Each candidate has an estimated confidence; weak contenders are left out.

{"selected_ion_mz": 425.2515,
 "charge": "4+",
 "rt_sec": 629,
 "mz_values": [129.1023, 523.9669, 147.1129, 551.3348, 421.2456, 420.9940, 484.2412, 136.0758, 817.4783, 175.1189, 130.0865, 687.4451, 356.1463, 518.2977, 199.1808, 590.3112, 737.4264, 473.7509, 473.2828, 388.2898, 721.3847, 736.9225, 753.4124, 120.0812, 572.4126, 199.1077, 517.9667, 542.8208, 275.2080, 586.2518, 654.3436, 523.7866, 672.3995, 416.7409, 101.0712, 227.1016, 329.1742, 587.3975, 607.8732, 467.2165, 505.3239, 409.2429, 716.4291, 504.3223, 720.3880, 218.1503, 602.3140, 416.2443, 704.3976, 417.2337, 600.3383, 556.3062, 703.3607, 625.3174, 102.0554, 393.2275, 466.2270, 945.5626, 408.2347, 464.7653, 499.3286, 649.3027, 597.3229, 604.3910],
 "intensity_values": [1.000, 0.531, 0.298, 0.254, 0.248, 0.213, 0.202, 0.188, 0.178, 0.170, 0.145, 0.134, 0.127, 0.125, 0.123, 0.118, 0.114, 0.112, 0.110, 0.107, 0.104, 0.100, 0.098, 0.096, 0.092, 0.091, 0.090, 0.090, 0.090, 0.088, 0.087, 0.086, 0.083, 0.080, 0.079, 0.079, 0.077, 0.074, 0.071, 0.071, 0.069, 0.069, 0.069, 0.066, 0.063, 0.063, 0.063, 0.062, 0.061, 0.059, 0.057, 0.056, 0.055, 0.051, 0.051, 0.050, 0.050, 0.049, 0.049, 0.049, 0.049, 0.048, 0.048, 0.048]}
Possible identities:
* KPEEIGVKTEAQIKK (prob. 99%)
Calculated monoisotopic mass: 1696.9723 Da | Mass error: +2.7 ppm | Matched intensity: 70% | Bond coverage: 13 of 14 | From protein: Gliding motility associated protein GldN (Celly_0756, F0RCB1) | Location: 31-45 | Taxon: Cellulophaga lytica | Measured neutral mass: 1696.977 Da | Order not shown by the fragments: A11-Q12
Annotation:
- immonium Q, 101.0712
- immonium E, 102.0554
- y1-H2O+, 129.1023
- y1-NH3+, 130.0865
- y1+, 147.1129
- PE-CO internal, 199.1077
- PE internal, 227.1016
- y2+, 275.2080
- PEE internal, 356.1463
- y3+, 388.2898
- y14++++, 393.2275
- y7++, 409.2429
- prec-NH3++++, 420.9940
- prec-NH3++++ isotope, 421.2456
- b4-H2O+, 466.2270
- b4-NH3+, 467.2165
- y8++, 473.2828
- b4+, 484.2412
- y4-NH3+, 499.3286
- b14+++, 517.9667
- b14+++ isotope, 518.2977
- y14+++, 523.9669
- y10-NH3++, 542.8208
- y10++, 551.3348
- b10++, 556.3062
- y5+, 587.3975
- b5+, 597.3229
- y11++, 607.8732
- PEEIGV internal, 625.3174
- b6+, 654.3436
- y12++, 672.3995
- y6+, 716.4291
- y13++, 736.9225
- y13++ isotope, 737.4264
- b7+, 753.4124
- y7+, 817.4783
- y8+, 945.5626

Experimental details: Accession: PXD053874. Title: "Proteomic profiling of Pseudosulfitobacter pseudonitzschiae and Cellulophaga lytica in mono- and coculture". The study covers Cellulophaga lytica and Pseudosulfitobacter pseudonitzschiae. Experimental condition: material: cells from agar colonies; medium: RMAR agar (1.2% agar). The peptides come from proteins digested with trypsin. MS2 spectra: HCD, acquired on Orbitrap Exploris 480.